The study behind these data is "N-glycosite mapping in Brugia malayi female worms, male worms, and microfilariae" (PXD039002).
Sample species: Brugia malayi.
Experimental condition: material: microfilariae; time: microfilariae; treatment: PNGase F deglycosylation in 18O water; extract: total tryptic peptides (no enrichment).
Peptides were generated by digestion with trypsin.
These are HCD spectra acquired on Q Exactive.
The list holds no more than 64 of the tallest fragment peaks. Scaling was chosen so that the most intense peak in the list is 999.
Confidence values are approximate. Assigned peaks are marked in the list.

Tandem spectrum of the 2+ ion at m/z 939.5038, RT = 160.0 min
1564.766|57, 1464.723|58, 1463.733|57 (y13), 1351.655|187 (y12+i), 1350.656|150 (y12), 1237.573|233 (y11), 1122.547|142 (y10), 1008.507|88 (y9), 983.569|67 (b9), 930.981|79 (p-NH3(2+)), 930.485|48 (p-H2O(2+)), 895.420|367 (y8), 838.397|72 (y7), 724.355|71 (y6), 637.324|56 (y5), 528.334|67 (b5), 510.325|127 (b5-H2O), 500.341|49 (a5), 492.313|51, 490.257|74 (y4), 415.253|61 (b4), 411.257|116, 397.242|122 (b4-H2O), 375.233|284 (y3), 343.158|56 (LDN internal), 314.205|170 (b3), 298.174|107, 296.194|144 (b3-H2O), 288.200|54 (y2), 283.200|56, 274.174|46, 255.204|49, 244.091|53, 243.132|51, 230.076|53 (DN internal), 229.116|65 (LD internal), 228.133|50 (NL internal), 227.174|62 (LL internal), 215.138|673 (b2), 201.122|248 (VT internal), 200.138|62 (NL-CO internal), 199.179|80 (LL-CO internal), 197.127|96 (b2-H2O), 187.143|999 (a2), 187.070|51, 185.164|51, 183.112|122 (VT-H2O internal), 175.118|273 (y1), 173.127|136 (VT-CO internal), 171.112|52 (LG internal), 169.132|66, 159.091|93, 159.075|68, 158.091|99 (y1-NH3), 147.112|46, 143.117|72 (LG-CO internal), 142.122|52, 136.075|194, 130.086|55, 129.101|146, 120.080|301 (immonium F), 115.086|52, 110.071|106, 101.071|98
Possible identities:
#1 TLVTLLDNLGNSFDSLR, probability 0.99
Mods: none; Formula: C82H136N22O28; Mass error: +1.9 ppm; Cleavages seen: 15 of 16; Protein: BMA-AMPH-1 (bma-amph-1, A0A0K0JF81); Protein positions: 224-240; Species: Brugia malayi; Order taken from the database: T1-L2